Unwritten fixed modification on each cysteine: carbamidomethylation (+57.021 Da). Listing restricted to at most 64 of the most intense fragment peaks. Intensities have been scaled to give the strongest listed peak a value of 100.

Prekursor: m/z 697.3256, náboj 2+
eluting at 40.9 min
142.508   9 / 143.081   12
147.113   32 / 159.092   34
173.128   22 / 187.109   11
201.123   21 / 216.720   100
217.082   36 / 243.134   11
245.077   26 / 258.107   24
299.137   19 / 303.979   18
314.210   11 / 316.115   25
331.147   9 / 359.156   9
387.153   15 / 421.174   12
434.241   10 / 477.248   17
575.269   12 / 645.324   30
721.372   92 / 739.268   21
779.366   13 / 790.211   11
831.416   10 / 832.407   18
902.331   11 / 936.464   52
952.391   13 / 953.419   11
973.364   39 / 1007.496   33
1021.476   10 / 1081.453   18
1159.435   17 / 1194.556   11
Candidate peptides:
1) AADEASQPFCAVK (very high)
Mods: only the fixed ones | Elemental formula: C59H92N16O21S | Calculated monoisotopic mass: 1392.6344 Da | Precursor mass error: +1.6 ppm | Protein: Protein kinase C delta type (PRKCD, A0A3Q1MRR6) | Organism: Bos taurus | Stretches of unproven order: S6-Q7, P8-F9, C10-V12
Assigned peaks:
mz,ion
143.08,b(2)
147.11,y(1)
258.11,b(3)
316.12,int(ADE)
359.16,a(4)
387.15,b(4)
477.25,y(4)
721.37,y(6)
832.41,y(7)-NH3
936.46,y(8)
1007.50,y(9)

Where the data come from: Biological source: Bos taurus. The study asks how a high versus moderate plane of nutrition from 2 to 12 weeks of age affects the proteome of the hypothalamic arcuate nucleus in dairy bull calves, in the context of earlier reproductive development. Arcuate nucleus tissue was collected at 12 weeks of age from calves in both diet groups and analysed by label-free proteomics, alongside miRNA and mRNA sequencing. Sample details: material: hypothalamic arcuate nucleus. Digestion enzyme: trypsin. Which instrument and fragmentation? Q Exactive HF and HCD.